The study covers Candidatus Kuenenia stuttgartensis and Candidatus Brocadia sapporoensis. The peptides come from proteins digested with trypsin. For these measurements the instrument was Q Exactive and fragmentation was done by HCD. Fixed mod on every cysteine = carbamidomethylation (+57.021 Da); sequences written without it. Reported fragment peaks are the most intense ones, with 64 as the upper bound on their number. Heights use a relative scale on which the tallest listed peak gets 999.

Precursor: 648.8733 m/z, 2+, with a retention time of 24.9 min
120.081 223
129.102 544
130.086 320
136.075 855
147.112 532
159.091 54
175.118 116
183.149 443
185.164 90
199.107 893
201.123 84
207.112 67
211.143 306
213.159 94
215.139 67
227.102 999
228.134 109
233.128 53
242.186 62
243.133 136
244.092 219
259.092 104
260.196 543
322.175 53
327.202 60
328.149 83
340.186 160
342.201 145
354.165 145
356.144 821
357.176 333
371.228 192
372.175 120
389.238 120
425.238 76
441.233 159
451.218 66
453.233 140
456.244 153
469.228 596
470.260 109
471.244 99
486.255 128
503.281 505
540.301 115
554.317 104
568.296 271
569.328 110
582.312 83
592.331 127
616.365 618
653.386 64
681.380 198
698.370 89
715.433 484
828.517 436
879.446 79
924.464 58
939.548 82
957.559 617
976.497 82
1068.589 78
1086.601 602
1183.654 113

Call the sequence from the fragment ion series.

Converting the precursor at m/z 648.8733 (2+) to neutral mass gives 1295.732 Da.

y-ion ladder, read starting at the C-terminus, from H2O plus a proton (19.018):
y1 147.112: +128.094 = K
y2 260.196: +113.084 = L/I
y3 389.238: +129.042 = E
y4 503.281: +114.043 = N
y5 616.365: +113.084 = L/I
y6 715.433: +99.068 = V
y7 828.517: +113.084 = L/I
y8 957.559: +129.042 = E
y9 1086.601: +129.042 = E
y10 1183.654: +97.053 = P
Delta (MH+ - last y): 113.09 = L/I

The b ladder begins at 1.007 (a proton) and is read from the N-terminus:
b2 211.143: +210.136 = a gap consistent with L/I + P
b3 340.186: +129.043 = E
b4 469.228: +129.042 = E
b5 582.312: +113.084 = L/I
b6 681.380: +99.068 = V

The peptide LPEELVINELK is the match, with a theoretical mass of 1295.734 Da. The steps do not tell L from I, so the letters chosen there are not shown by the ladders.

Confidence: 0.99
Matched peaks:
129.10: y1-H2O
130.09: y1-NH3
147.11: y1
183.15: a2
185.16: LV-CO internal
199.11: PE-CO internal
211.14: b2
213.16: LV internal
215.14: EL-CO internal
227.10: PE internal
228.13: IN internal
242.19: y2-H2O
243.13: EL internal
244.09: NE internal
259.09: EE internal
260.20: y2
322.18: b3-H2O
327.20: VIN internal
340.19: b3
342.20: ELV internal
354.17: EEL-H2O internal
356.14: PEE internal
357.18: INE internal
371.23: y3-H2O
372.18: EEL internal
389.24: y3
441.23: a4
451.22: b4-H2O
456.24: VINE internal
469.23: b4
470.26: INEL internal
471.24: EELV internal
486.26: y4-NH3
503.28: y4
554.32: a5
568.30: PEELV internal
582.31: b5
592.33: y10(2+)
616.37: y5
653.39: a6
681.38: b6
715.43: y6
828.52: y7
939.55: y8-H2O
957.56: y8
1068.59: y9-H2O
1086.60: y9
1183.65: y10